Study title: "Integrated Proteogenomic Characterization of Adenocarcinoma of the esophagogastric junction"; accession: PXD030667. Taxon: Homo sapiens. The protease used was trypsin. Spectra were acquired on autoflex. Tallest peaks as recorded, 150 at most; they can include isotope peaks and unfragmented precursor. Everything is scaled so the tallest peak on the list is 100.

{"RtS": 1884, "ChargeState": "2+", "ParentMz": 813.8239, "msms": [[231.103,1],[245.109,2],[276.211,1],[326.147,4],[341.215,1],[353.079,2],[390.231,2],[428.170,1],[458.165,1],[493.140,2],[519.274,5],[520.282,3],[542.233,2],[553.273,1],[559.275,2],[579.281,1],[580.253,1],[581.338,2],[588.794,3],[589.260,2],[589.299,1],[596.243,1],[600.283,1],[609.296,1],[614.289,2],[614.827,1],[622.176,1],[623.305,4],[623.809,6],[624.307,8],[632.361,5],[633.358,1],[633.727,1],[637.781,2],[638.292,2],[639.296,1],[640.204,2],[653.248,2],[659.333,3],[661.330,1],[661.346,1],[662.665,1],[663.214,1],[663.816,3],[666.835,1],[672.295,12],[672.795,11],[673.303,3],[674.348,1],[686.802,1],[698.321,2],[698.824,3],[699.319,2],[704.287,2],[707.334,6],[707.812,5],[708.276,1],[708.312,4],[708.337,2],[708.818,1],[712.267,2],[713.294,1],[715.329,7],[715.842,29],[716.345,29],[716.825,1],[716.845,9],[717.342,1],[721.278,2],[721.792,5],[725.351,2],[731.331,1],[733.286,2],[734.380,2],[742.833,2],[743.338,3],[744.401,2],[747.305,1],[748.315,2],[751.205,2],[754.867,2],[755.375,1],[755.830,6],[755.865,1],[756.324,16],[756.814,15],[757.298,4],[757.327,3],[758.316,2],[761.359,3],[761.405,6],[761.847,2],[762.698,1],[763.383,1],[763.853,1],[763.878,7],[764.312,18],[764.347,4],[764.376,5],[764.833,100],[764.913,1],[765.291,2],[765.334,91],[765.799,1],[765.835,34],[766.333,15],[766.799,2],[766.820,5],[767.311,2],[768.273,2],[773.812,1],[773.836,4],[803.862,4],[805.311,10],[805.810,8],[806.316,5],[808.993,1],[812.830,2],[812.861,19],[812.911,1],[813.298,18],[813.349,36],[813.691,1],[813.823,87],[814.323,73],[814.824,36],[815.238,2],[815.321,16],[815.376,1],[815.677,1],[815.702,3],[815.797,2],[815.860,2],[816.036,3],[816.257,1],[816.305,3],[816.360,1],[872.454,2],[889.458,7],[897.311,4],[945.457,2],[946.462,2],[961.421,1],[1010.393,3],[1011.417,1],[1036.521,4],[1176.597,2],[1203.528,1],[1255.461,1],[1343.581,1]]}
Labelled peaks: y3 (390.231), y4 (519.274), y5 (632.361), y6 (761.405), y7 (889.458), y8 (1036.521), y9 (1203.528), y10²⁺ (637.781), y11²⁺ (721.278), y12²⁺ (756.814), b3 (353.079), y9-H3PO4²⁺ (553.273), y10-H3PO4 (1176.597), y10-H3PO4²⁺ (588.794), y11-H3PO4 (1343.581), y11-H3PO4²⁺ (672.295), y11-H2O²⁺ (712.267), y12-H3PO4²⁺ (707.812), b4-H3PO4 (326.147), b5-H3PO4 (493.140), b6-H3PO4 (640.204), b7-H3PO4 (768.273), b8-H3PO4 (897.311), b9-H3PO4 (1010.393), precursor-H3PO4²⁺ (764.833), precursor-NH3²⁺ (805.311), precursor²⁺ (813.823), y10-H3PO4²⁺ isotope (589.299), y11-H3PO4²⁺ isotope (672.795), y12-H3PO4²⁺ isotope (708.312), y12-H3PO4²⁺ 2nd isotope (708.818), precursor-H3PO4²⁺ isotope (765.334), precursor-H3PO4²⁺ 2nd isotope (765.835), precursor-H3PO4²⁺ 3rd isotope (766.333), precursor-NH3²⁺ isotope (805.810), precursor-NH3²⁺ 2nd isotope (806.316), precursor²⁺ isotope (814.323), precursor²⁺ 2nd isotope (814.824), precursor²⁺ 3rd isotope (815.321)
Plausible peptides: {"NAS(ph)AS(ph)FQELEDKK": 0.99}
Mods: phosphorylation on S3 and phosphorylation on S5
Monoisotopic mass: 1625.6375 Da
Error: -2.6 ppm
Bond coverage: 10 of 12
Protein: DnaJ homolog subfamily C member 2 (DNAJC2, Q99543)
Location: 45-57
Organism: Homo sapiens
Stretches of unproven order: D11-K13